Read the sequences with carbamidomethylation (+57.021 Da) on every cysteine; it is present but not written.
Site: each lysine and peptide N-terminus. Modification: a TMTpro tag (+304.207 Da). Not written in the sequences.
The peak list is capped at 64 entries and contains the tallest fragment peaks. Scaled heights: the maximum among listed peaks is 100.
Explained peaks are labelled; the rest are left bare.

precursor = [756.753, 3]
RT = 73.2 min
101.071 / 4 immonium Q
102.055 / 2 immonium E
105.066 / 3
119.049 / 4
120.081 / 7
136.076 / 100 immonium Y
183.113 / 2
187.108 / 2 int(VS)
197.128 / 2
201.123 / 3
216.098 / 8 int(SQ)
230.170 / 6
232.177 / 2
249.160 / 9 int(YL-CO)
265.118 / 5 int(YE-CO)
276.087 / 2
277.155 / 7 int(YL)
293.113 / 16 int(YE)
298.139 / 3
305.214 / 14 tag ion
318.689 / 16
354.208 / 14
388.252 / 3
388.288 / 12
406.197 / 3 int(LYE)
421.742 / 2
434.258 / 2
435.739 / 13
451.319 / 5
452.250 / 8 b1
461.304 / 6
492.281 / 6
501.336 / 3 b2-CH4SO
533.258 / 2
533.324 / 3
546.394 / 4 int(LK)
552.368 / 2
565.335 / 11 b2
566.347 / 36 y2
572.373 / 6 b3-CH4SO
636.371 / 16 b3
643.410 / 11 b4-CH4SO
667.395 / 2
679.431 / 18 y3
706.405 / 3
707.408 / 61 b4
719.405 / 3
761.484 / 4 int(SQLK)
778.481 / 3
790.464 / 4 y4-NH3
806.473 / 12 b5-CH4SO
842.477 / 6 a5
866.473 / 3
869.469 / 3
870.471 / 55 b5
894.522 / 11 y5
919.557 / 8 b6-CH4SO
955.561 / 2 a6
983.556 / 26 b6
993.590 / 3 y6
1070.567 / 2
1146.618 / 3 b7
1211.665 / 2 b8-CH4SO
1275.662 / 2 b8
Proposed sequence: M(+15.99)LAAYLYEVSQLKD, 0.99
Formula: C91[13C]14H168N18[15N]4O30S
Calculated mass: 2267.2369 Da
Explained intensity: 78%
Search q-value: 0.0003
Neutral mass: 2267.237 Da
Looks chimeric with: EVWFFGLQYQDTK, charge 3, m/z 757.08; its peaks: 451.319 -> y1 | 533.324 -> b2 | 552.368 -> y2 | 667.395 -> y3 | 719.405 -> b3 | 866.473 -> b4 | 1070.567 -> b6

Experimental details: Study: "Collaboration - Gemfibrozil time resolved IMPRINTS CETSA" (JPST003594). Origin (species): Homo sapiens. Conditions of this sample: strain: PC3; fraction: 18. For digestion, trypsin was used. Fragmentation was carried out by HCD, with Q Exactive as the instrument.